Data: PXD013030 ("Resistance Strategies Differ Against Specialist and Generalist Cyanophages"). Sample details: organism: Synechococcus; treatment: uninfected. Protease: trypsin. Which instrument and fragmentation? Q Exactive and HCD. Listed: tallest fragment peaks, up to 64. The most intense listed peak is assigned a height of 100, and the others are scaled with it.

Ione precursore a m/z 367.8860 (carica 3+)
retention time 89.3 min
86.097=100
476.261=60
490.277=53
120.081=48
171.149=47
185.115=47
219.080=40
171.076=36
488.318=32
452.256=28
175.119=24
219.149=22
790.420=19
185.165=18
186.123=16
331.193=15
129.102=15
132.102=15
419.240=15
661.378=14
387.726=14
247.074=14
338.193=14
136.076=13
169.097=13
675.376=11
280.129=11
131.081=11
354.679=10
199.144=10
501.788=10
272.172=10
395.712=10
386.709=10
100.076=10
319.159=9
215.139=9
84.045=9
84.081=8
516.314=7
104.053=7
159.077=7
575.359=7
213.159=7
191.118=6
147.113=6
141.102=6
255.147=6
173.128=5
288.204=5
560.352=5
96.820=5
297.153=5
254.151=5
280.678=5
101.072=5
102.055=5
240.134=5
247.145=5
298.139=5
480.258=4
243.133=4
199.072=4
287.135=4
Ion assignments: 175.119 = y(1), 476.261 = y(4), 661.378 = y(5), 331.193 = y(5)²⁺, 790.420 = y(6), 395.712 = y(6)²⁺, 452.256 = y(7)²⁺, 501.788 = y(8)²⁺, 199.144 = b(2), 386.709 = y(6)-H2O²⁺, 171.149 = a(2), 84.045 = immonium E-H2O, 86.097 = immonium L/I, 102.055 = immonium E, 120.081 = immonium F
Rank 1: VVIEK[Carbamidomethyl]PFGR - good, 90%
Modifications: carbamidomethylation on K5
Monoisotopic mass: 1100.6342 Da
Intensity explained: 41%
Bond coverage: 6 of 8
Observed mass: 1100.636 Da
Order taken from the database: P6-G8